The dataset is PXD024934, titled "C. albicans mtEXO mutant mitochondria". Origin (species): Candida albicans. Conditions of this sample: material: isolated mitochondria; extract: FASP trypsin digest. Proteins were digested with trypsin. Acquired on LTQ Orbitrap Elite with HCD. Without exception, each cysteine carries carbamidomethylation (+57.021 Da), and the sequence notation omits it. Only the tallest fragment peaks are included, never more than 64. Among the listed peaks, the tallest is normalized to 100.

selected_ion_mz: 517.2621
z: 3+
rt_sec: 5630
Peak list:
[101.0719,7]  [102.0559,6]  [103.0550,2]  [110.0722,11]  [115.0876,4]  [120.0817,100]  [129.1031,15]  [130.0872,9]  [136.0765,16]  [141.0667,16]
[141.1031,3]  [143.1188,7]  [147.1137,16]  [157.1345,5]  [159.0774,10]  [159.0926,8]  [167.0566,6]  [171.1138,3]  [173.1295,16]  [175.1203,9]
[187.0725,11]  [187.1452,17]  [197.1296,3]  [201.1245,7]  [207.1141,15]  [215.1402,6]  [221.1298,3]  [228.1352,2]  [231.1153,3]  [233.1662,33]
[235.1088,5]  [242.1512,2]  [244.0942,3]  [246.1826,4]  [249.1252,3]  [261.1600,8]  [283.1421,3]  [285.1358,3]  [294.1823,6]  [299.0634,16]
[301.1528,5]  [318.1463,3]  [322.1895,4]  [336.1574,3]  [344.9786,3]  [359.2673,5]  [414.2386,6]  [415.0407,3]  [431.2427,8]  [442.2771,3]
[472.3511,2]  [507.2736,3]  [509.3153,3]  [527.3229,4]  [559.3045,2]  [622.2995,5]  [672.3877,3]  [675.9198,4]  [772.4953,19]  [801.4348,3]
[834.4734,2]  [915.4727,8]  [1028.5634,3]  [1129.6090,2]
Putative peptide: ADSFTLNELQHFK
Reliability: 99%
Modifications: none | Calculated mass: 1548.7573 Da | Protein match: Septation protein 7 (SEP7, Q59VX8) | Residues: 218-230 | Protein's organism: Candida albicans | Observed mass: 1548.764 Da | Order taken from the database: A1-D2, S3-F4
Peaks accounted for:
120.0817 immonium F
147.1137 y1
129.1031 y1-18
110.0722 immonium H
187.0725 b2
159.0774 a2
130.0872 y1-17
915.4727 y7
431.2427 y3
101.0719 immonium Q
294.1823 y2
102.0559 immonium E
672.3877 y5
801.4348 y6
318.1463 int SFT-18
336.1574 int SFT
1028.5634 y8
1129.6090 y9
559.3045 y4